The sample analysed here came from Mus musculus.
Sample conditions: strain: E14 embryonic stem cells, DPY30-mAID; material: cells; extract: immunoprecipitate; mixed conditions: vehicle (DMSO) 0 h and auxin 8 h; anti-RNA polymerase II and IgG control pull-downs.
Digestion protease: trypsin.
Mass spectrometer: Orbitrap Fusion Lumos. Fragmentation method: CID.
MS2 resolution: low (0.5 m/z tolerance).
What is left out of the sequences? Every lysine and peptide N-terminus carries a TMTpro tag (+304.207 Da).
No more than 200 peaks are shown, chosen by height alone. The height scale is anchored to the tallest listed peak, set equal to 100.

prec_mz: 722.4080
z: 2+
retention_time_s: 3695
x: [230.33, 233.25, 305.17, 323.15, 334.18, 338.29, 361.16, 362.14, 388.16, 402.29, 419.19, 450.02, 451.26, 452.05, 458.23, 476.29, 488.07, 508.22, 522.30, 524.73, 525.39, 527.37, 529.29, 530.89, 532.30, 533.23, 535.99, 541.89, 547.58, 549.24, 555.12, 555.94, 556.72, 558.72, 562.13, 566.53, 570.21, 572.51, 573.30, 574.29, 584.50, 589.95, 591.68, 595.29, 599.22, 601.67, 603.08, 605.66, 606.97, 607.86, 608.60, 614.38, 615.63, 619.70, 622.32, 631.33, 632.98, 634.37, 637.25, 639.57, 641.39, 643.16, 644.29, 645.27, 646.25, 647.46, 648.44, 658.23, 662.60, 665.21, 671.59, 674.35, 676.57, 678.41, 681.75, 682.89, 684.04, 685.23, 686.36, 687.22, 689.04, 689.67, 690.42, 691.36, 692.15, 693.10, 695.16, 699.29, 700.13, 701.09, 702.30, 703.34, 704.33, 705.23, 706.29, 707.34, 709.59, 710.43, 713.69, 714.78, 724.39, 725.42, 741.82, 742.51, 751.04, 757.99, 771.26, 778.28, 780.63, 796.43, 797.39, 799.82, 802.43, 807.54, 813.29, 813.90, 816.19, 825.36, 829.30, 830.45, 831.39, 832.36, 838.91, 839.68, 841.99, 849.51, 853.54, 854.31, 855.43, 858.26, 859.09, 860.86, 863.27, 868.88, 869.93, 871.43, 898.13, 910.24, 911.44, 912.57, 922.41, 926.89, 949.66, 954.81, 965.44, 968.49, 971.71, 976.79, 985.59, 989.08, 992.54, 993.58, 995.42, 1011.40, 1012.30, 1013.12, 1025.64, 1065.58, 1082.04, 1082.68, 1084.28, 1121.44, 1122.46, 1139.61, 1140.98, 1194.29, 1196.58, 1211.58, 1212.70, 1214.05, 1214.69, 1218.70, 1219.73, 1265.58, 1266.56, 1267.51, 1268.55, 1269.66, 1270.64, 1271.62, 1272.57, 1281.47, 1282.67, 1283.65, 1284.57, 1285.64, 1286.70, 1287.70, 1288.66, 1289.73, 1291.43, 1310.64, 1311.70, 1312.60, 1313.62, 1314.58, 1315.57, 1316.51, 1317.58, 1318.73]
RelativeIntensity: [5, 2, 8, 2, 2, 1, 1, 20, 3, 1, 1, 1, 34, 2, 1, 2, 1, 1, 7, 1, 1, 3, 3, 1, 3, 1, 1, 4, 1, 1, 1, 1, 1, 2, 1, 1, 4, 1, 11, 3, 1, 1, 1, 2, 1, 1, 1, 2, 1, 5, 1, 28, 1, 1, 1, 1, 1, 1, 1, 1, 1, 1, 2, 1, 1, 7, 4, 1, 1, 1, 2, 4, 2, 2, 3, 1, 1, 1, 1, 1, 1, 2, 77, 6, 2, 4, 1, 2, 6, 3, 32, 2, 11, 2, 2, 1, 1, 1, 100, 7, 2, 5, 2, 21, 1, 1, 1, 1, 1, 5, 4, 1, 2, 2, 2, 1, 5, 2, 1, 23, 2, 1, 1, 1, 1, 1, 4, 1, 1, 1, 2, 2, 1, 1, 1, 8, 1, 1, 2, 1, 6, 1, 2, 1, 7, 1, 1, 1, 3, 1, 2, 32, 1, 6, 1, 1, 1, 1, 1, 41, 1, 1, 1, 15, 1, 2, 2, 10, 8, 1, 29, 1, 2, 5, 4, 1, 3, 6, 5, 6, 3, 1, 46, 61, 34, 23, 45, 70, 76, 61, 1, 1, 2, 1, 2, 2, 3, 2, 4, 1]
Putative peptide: GPNEQYK (prob. 0.99)
Modified residues: only the fixed ones
Bond coverage: 6 of 6
From protein: Cytochrome c oxidase subunit NDUFA4 (Ndufa4, Q62425)
Position in protein: 58-64
Organism: Mus musculus
Termini: one end was not made by the enzyme
Order taken from the database: none
Peak assignments: 362.14 is b1; 451.26 is y1; 541.89 is y6(2+); 573.30 is b3; 574.29 is b3+i; 614.38 is y2; 674.35 is a4; 702.30 is b4; 703.34 is b4+i; 713.69 is p-18(2+); 725.42 is y3-17; 742.51 is y3; 830.45 is b5; 831.39 is b5+i; 853.54 is y4-18; 871.43 is y4; 965.44 is a6; 985.59 is y5; 993.58 is b6; 1082.68 is y6